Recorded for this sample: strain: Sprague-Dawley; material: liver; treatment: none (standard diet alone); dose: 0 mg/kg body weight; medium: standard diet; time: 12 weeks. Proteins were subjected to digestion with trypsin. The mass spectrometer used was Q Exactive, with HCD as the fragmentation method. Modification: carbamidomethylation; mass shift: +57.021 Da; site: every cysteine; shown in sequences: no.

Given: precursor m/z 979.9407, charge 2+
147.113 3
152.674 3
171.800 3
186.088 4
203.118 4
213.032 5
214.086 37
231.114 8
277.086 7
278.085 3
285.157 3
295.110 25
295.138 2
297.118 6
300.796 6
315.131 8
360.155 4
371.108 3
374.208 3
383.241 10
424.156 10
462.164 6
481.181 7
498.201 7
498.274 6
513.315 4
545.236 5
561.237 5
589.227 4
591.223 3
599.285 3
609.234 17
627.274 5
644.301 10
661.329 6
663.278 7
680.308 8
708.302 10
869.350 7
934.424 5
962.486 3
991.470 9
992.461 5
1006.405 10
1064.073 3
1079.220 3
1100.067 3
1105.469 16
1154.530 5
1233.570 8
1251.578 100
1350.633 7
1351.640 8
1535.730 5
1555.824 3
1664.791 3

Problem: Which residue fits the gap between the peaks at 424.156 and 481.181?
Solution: Peak-to-peak difference 57.025; matches glycine (G), residue mass 57.021.

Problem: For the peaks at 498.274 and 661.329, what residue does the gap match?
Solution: Observed difference: 163.055. Matching residue: tyrosine (Y). Residue mass: 163.063.

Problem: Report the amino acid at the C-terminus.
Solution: It is lysine (K).

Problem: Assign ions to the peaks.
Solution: 1251.578 -> y10 | 295.110 -> b2 | 609.234 -> b5 | 708.302 -> b6 | 383.241 -> y3 | 644.301 -> y5-NH3 | 424.156 -> b3 | 991.470 -> y8 | 1351.640 -> y11 M+1 | 680.308 -> a6 | 315.131 -> internal EGQ | 231.114 -> b2-CH4SO | 1233.570 -> y10-H2O | 277.086 -> internal M[Oxidation]E | 1350.633 -> y11 | 481.181 -> b4 | 661.329 -> y5 | 498.274 -> y4 | 462.164 -> internal M[Oxidation]EGQ | 297.118 -> internal EGQ-H2O | 934.424 -> y7 | 1154.530 -> y9 | 545.236 -> b5-CH4SO | 1535.730 -> y13 | 186.088 -> internal GQ | 360.155 -> b3-CH4SO | 285.157 -> internal GQV | 591.223 -> b5-H2O | 1664.791 -> y14 | 147.113 -> y1

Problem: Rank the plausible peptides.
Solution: FM[Oxidation]EGQVPYGSWYDHVK (prob. 99%)

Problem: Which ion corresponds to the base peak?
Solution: The peak at m/z 1251.578 belongs to y10, i.e. the last 10 residues (PYGSWYDHVK), charge 1+.

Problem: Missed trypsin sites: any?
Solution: None were missed.

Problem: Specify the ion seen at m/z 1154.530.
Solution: The identity of the m/z 1154.530 peak is y9: the last 9 residues (YGSWYDHVK), charge 1+.